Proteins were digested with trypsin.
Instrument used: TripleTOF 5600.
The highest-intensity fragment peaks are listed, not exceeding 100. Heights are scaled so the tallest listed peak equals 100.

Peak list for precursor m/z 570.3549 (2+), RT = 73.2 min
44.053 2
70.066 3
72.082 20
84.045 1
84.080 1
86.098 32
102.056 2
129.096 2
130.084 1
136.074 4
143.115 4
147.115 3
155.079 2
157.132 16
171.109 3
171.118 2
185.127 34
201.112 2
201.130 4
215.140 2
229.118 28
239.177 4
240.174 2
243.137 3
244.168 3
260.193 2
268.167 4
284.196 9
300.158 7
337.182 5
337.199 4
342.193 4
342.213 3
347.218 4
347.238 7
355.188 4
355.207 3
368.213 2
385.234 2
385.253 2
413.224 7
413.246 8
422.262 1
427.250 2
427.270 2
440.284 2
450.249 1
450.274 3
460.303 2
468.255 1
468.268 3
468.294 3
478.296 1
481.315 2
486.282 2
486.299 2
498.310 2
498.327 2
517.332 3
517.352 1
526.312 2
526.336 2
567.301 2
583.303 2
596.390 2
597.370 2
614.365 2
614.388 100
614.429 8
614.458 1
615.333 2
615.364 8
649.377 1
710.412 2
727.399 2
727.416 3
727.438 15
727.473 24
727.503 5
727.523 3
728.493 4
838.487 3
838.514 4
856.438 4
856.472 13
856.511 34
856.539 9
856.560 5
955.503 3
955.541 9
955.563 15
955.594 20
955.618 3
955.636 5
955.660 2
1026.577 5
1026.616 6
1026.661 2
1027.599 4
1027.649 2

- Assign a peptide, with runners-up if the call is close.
  LAVELPGLSLK
ID confidence: 0.99

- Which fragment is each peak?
  70.066 (P immonium), 72.082 (V immonium), 84.045 (E-H2O immonium), 84.080 (K-NH3 immonium), 86.098 (L/I immonium), 102.056 (E immonium), 130.084 (y1-NH3), 143.115 (internal AV-CO), 147.115 (y1), 155.079 (internal PG), 157.132 (a2), 171.109 (internal AV), 185.127 (b2), 215.140 (internal EL-CO), 229.118 (internal VE), 243.137 (internal EL), 260.193 (y2), 268.167 (internal LPG), 284.196 (b3), 300.158 (internal AVE), 347.238 (y3), 413.246 (b4), 460.303 (y4), 478.296 (y9(2+)), 498.327 (a5), 517.332 (y5), 526.312 (b5), 596.390 (y6-H2O), 597.370 (y6-NH3), 614.388 (y6), 727.473 (y7), 838.514 (y8-H2O), 856.511 (y8), 955.594 (y9), 1026.616 (y10)